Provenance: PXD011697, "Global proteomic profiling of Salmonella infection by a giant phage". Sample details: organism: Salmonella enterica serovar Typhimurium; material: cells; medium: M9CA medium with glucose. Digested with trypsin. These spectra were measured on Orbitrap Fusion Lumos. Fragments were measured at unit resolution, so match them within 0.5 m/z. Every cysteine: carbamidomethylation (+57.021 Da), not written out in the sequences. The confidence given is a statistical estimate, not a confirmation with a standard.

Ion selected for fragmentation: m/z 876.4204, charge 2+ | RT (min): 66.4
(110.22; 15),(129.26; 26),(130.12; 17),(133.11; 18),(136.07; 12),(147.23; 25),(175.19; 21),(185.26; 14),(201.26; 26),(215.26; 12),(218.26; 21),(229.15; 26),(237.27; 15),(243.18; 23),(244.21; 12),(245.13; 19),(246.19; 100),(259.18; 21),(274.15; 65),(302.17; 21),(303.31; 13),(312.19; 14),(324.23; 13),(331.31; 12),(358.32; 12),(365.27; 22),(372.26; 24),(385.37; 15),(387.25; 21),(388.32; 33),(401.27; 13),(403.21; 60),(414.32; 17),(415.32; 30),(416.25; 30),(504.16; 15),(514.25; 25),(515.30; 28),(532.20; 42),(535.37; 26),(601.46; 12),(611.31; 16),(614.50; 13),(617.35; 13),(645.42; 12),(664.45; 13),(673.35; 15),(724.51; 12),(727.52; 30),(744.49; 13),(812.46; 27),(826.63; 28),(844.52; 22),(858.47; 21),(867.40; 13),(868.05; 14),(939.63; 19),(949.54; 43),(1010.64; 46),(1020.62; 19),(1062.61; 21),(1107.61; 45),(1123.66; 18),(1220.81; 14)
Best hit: CLEELSAGNNEFGLAK
Assignment confidence: 99%
Theoretical neutral mass: 1750.8196 Da | Precursor mass error: +3.8 ppm | Share of listed intensity explained: 41% | Bond coverage: 12 of 15 | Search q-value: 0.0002 | Neutral mass: 1750.826 Da
Identified fragments: 246.19 [a2], 274.15 [b2], 403.21 [b3], 1107.61 [y11], 949.54 [y9], 532.20 [b4], 388.32 [y4], 535.37 [y5], 147.23 [y1], 514.25 [b4-H2O], 218.26 [y2], 1020.62 [y10], 133.11 [a1], 1220.81 [y12], 867.40 [p-H2O++], 664.45 [y6], 617.35 [a5], 331.31 [y3], 645.42 [b5]